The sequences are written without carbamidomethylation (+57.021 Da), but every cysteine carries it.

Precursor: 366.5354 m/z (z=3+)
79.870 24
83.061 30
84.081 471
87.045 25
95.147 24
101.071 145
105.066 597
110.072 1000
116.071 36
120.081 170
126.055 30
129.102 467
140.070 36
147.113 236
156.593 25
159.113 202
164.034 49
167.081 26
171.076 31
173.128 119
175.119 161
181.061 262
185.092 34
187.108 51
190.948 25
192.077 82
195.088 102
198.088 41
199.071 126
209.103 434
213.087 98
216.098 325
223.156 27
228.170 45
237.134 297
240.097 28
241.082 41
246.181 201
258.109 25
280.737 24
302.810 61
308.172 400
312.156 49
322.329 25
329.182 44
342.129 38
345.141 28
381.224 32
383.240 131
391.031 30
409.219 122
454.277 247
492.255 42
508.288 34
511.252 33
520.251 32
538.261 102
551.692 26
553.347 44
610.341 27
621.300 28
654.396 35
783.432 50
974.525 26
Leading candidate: VSQETVAHVK
Reliability: 99%
Modifications: none
Elemental formula: C47H80N14O16
Calculated mass: 1096.5877 Da
Intensity explained: 49%
Bond coverage: 8 of 9
Source protein: Glutaredoxin-2 (GRX2, P17695)
Residues: 36-45
Species: Saccharomyces cerevisiae
Neutral mass: 1096.584 Da
Specificity: one end was not made by the enzyme
Residues the ladder does not order: V1-S2
What each peak is: 84.081 is Imm-K-NH3, 101.071 is Imm-Q, 110.072 is Imm-H, 129.102 is y1-H2O+, 147.113 is y1+, 159.113 is a2+, 187.108 is b2+, 228.170 is y2-H2O+, 246.181 is y2+, 308.172 is internal VAH, 345.141 is internal SQE, 383.240 is y3+, 409.219 is internal TVAH, 454.277 is y4+, 553.347 is y5+, 654.396 is y6+, 783.432 is y7+

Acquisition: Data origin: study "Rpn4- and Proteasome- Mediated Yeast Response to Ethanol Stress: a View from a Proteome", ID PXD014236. Material from Saccharomyces cerevisiae was analysed. Sample conditions: medium: YPD. Enzyme: trypsin. Data were collected on Q Exactive HF.